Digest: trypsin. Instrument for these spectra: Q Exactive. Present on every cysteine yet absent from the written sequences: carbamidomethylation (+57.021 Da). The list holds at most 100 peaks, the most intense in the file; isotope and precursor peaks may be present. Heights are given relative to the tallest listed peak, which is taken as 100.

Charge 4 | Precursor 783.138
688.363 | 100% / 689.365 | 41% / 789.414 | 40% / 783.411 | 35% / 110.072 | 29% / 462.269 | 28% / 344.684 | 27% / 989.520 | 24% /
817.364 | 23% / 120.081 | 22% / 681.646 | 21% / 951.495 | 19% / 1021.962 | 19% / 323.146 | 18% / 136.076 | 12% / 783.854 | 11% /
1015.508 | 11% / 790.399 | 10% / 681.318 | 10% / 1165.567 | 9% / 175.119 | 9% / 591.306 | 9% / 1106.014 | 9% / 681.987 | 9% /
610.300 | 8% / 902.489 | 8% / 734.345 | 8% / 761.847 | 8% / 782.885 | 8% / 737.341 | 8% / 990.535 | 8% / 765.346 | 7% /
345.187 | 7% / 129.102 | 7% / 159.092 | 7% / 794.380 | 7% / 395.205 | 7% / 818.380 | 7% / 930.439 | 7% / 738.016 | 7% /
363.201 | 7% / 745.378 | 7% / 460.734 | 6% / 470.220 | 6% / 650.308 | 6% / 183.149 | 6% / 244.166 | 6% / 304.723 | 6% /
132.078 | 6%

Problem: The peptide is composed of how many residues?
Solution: Residues: 27.

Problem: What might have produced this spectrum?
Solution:
  ANHFFAELPDKDLHQYDVSITPEVTSR | 99%

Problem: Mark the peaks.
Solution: [(175.119, "y1"), (363.201, "y3"), (462.269, "y4"), (591.306, "y5"), (688.363, "y6"), (344.684, "y6++"), (789.414, "y7"), (395.205, "y7++"), (902.489, "y8"), (989.520, "y9"), (323.146, "b3"), (470.220, "b4"), (817.364, "b7"), (930.439, "b8"), (681.318, "b17+++"), (345.187, "y3-H2O"), (1106.014, "b19-NH3++"), (110.072, "immonium H"), (120.081, "immonium F"), (136.076, "immonium Y"), (689.365, "y6 iso1")]

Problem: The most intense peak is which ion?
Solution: m/z 688.363 is y6: the last 6 residues (PEVTSR), charge 1+.

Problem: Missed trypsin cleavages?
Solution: The chain stayed uncut after K11, which makes 1.

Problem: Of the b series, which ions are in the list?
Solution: b3, b4, b7, b8 and b17.